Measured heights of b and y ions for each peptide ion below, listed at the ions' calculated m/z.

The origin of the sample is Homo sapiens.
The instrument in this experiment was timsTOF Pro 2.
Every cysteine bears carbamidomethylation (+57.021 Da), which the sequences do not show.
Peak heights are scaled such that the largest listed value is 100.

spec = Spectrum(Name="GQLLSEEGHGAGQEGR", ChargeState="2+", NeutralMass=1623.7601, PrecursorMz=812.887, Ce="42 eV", masses=[299.171, 412.255, 674.322, 757.373, 811.381, 814.394, 1008.474, 1136.533], heights=[87, 71, 88, 40, 20, 85, 100, 59], annotation=["b3", "b4", "y7", "b7", "y8", "b8", "b10", "b12"])

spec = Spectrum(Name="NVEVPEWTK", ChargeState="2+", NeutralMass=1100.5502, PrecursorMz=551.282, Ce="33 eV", masses=[434.240, 660.335, 668.325, 759.404, 888.446, 987.515], heights=[68, 100, 29, 58, 50, 40], annotation=["y3", "y5", "b6", "y6", "y7", "y8"])

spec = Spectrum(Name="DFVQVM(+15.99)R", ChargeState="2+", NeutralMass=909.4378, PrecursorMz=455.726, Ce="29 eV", masses=[263.103, 322.154, 421.223, 549.281, 648.350], heights=[49, 73, 100, 76, 95], annotation=["b2", "y2", "y3", "y4", "y5"])

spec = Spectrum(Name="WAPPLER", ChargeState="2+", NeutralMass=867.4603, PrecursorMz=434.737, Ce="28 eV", masses=[258.124, 304.162, 417.246, 514.298, 611.351, 682.388], heights=[100, 62, 71, 59, 93, 31], annotation=["b2", "y2", "y3", "y4", "y5", "y6"])

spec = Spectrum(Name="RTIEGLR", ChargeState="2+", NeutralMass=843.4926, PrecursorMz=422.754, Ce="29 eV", masses=[345.224, 371.240, 474.267, 500.283, 557.304, 587.351, 670.388, 688.399], heights=[55, 44, 89, 54, 100, 92, 59, 82], annotation=["y3", "b3", "y4", "b4", "b5", "y5", "b6", "y6"])